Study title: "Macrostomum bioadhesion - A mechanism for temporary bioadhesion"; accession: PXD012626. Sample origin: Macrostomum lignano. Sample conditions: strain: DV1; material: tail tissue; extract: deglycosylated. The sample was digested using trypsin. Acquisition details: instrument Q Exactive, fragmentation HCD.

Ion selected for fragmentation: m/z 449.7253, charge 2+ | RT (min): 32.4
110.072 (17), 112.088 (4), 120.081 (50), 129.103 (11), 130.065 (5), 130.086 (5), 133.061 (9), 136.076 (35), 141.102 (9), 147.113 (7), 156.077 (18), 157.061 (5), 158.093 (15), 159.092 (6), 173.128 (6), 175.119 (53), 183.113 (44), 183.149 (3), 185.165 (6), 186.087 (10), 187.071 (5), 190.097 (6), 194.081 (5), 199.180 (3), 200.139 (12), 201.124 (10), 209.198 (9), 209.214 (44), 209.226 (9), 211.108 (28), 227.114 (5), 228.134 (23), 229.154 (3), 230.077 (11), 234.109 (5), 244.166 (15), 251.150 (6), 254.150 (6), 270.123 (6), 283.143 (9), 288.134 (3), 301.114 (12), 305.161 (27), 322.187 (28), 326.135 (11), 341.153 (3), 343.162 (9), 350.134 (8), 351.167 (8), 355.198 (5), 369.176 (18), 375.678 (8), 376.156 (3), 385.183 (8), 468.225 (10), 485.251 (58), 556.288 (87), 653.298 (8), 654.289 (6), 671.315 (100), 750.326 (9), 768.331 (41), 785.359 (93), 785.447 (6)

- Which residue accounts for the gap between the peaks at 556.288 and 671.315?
  Observed difference: 115.027. Matching residue: aspartate (D). Residue mass: 115.027.

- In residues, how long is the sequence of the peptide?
  A total of 7 residues.

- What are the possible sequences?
  1. LNDAYFR: high, 99%

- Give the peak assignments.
  175.12 is y1, 322.19 is y2, 485.25 is y3, 556.29 is y4, 671.32 is y5, 785.36 is y6, 228.13 is b2, 343.16 is b3, 158.09 is y1-NH3, 305.16 is y2-NH3, 468.23 is y3-NH3, 653.30 is y5-H2O, 654.29 is y5-NH3, 768.33 is y6-NH3, 211.11 is b2-NH3, 326.14 is b3-NH3, 200.14 is a2, 187.07 is internal-DA, 230.08 is internal-ND, 301.11 is internal-NDA, 350.13 is internal-DAY, 112.09 is imm. R-NH3, 120.08 is imm. F, 136.08 is imm. Y

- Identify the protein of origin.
  Large ribosomal subunit protein eL6 (A0A1I8J7E8), residues 179 to 185; the same sequence is also encoded elsewhere (other genes: 8).

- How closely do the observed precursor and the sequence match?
  theoretical_mz=449.7245; error=+1.8 ppm.

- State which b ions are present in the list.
  b2 and b3.

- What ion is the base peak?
  The m/z 671.315 peak is y5, meaning the last 5 residues (DAYFR), charge 1+.